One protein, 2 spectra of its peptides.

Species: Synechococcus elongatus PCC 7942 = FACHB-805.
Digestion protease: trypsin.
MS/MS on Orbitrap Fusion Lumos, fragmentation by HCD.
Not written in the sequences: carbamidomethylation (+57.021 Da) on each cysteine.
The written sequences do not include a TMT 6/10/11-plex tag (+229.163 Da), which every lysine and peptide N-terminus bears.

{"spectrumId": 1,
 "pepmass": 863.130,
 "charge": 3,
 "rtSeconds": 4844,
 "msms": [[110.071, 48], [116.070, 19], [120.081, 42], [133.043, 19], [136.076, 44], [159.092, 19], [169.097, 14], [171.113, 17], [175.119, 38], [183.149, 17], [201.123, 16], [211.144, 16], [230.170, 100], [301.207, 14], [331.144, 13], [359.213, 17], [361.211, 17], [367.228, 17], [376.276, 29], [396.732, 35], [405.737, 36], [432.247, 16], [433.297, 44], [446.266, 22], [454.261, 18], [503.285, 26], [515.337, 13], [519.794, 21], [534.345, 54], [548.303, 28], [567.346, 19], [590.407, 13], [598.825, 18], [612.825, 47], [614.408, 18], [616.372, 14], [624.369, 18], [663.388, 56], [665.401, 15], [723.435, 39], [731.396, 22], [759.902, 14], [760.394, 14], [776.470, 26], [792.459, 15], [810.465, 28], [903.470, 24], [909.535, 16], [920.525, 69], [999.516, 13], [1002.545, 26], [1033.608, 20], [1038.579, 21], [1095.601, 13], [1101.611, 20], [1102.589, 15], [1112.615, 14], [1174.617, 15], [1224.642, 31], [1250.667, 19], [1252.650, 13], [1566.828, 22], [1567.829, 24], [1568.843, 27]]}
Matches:
1. HSIGVSVEGELGCLGSLETGK: 99%
Annotation: y1+ = 376.276; y2+ = 433.297; y3+ = 534.345; y4+ = 663.388; y5+ = 776.470; y7+ = 920.525; y8+ = 1033.608; y10+ = 1250.667; b1+ = 367.228; b2+ = 454.261; b3+ = 567.346; b4+ = 624.369; b5+ = 723.435; b6+ = 810.465; b6++ = 405.737; b7+ = 909.535; b8+ = 1038.579; b8++ = 519.794; b9+ = 1095.601; b9++ = 548.303; b10+ = 1224.642; b10++ = 612.825; b6-H2O+ = 792.459; b6-H2O++ = 396.732; b7-H2O++ = 446.266; int. IG = 171.113; int. SI = 201.123; int. LGC = 331.144; imm H = 110.071; imm C(cam) = 133.043; tag ion = 230.170

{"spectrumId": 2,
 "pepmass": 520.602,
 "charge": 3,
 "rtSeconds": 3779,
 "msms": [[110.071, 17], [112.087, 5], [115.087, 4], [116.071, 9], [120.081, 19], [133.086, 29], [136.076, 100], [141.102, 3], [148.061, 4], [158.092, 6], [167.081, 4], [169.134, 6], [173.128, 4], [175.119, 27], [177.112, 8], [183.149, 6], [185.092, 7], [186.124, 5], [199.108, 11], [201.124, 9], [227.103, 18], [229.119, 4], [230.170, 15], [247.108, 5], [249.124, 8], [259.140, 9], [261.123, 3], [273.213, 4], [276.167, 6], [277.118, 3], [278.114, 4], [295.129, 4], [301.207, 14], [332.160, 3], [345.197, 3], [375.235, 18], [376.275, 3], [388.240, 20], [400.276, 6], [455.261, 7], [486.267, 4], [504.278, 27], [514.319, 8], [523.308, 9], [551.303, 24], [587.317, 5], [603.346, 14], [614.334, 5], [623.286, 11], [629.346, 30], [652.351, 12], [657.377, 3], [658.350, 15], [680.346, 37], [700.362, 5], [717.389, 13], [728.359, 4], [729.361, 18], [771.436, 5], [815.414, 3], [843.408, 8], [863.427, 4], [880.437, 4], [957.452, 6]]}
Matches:
1. ASYEYNVEVTR: 99%
Annotation: y1+ = 175.119; y2+ = 276.167; y3+ = 375.235; y4+ = 504.278; y5+ = 603.346; y6+ = 717.389; b1+ = 301.207; b2+ = 388.240; b3+ = 551.303; b4+ = 680.346; b5+ = 843.408; b6+ = 957.452; y1-NH3+ = 158.092; y2-NH3+ = 259.140; y4-H2O+ = 486.267; y6-NH3+ = 700.362; y7-NH3+ = 863.427; a1+ = 273.213; a3+ = 523.308; a4+ = 652.351; a5+ = 815.414; int. VT-CO = 173.128; int. VT = 201.124; int. VE = 229.119; int. YN = 278.114; imm R-NH3 = 112.087; imm Y = 136.076; tag ion = 230.170

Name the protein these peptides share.
Fructose-1,6-bisphosphate aldolase (cbbA, Q8VW88).

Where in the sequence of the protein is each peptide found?
ASYEYNVEVTR (116-126), HSIGVSVEGELGCLGSLETGK (133-153).

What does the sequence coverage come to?
Of 357 residues, they cover 32 (9%).